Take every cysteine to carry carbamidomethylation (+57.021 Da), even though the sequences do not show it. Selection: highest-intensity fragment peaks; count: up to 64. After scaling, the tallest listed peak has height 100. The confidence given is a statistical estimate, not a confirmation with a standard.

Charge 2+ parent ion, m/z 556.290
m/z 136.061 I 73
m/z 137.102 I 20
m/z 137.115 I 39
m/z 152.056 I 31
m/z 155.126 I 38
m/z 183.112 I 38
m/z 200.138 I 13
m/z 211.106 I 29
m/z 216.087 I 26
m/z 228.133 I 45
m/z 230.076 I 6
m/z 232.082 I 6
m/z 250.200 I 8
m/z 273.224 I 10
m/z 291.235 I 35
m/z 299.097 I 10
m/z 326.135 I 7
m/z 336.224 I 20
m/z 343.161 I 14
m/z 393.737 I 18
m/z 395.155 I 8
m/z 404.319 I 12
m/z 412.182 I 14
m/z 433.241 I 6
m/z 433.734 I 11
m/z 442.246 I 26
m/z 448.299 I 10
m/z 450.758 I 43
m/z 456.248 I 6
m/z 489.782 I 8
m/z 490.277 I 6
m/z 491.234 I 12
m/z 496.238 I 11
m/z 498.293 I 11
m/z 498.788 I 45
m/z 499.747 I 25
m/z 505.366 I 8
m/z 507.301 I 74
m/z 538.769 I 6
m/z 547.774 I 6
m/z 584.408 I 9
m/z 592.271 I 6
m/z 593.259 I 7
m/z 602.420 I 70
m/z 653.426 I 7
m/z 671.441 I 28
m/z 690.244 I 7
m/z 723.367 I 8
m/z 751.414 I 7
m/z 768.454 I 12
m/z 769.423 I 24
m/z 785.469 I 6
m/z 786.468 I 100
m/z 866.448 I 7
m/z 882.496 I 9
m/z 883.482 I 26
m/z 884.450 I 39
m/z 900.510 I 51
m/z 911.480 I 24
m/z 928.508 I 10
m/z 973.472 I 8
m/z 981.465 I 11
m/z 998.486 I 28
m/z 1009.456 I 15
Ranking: {"LNDS[Phospho]PTLK[Label:13C(6)15N(2)]K[Label:13C(6)15N(2)]": "very strong, 99%"}
Formula: C32[13C]12H79N8[15N]4O18P
Bonds covered: 8 of 8
Protein match: Histone-lysine N-methyltransferase SETD2 (SETD2, Q9BYW2)
Residues: 621-629
Residues whose order the peaks leave open: none
Annotation: y1 155.126; y2 291.235; y3 404.319; y4 505.366; y5 602.420; y6 769.423; y7 884.450; y8 998.486; y8++ 499.747; b2 228.133; b3 343.161; y1-H2O 137.115; y2-H2O 273.224; y5-H2O 584.408; y6-H3PO4 671.441; y6-H2O 751.414; y6-H3PO4++ 336.224; y7-H3PO4 786.468; y7-H3PO4++ 393.737; y8-H3PO4 900.510; y8-NH3 981.465; y8-H3PO4++ 450.758; y8-NH3++ 491.234; b2-NH3 211.106; b3-NH3 326.135; b4-H3PO4 412.182; b6-H2O 690.244; b7-H3PO4 723.367; a2 200.138; p-H3PO4++ 507.301; p-NH3++ 547.774; ND internal 230.076; LK[Label:13C(6)15N(2)] internal 250.200; PTLK[Label:13C(6)15N(2)] internal 448.299

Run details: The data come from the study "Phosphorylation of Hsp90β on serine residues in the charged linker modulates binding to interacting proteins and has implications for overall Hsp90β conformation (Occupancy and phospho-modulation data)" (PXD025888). Origin (species): Homo sapiens. Spectra from Orbitrap Fusion.